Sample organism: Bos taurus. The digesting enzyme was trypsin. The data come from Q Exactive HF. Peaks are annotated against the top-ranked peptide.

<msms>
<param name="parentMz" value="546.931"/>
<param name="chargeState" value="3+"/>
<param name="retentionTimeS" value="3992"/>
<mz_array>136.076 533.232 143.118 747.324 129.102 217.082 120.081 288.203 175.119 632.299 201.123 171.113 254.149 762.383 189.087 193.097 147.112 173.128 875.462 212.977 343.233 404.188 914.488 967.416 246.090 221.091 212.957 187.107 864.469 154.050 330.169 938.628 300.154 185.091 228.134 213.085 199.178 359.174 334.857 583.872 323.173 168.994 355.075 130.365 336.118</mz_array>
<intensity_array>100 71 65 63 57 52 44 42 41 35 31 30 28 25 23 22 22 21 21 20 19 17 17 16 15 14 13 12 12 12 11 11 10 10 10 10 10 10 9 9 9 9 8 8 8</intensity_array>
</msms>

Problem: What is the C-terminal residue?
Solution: It is arginine (R).

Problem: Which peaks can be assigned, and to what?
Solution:
- 175.12: y1
- 404.19: y3
- 533.23: y4
- 632.30: y5
- 747.32: y6
- 967.42: y8
- 246.09: b2
- 359.17: b3
- 336.12: internal GYD
- 136.08: immonium Y

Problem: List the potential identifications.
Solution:
#1 AC[Propionamide]LISLGYDVENDR (confidence 99%)

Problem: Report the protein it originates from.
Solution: Alpha-actinin-4 (ACTN4, A5D7D1), residues 792 to 805.

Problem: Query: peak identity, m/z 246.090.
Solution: For m/z 246.090, the assignment is b2: the first 2 residues (AC), charge 1+.